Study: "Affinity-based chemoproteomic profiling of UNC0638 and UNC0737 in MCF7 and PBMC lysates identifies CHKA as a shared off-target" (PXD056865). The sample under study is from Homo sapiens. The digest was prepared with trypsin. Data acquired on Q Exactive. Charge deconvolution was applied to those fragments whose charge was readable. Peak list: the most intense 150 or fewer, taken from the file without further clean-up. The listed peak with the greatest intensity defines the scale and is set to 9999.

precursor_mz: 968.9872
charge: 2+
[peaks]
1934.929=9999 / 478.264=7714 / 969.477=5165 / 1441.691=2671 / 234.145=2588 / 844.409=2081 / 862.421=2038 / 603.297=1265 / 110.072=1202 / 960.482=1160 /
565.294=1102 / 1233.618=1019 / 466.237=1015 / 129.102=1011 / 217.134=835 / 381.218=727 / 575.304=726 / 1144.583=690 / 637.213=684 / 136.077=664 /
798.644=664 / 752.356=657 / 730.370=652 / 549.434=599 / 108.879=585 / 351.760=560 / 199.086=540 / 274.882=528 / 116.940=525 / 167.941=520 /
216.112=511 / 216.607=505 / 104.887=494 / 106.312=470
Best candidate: ALGSHHTASPWNLSPFSK
Conf.: 90%
Molecular formula: C88H129N25O25; Theoretical neutral mass: 1935.9591 Da; Source protein: Trans-acting T-cell-specific transcription factor GATA-3 (GATA3, P23771); Residues: 102-119; Order not fixed by the main ion series: A1-H5, A8-S9, P10-L13, S17-K18
Labelled peaks: y2 234.145, y3 381.218, y4 478.264, y5 565.294, y11 1233.618, b5 466.237, b6 603.297, b9 862.421, b14++ 730.370, y1-H2O 129.102, y10-H2O 1144.583, b9-H2O 844.409, b14-H2O 1441.691, a6 575.304, precursor-NH3++ 960.482, Imm-H 110.072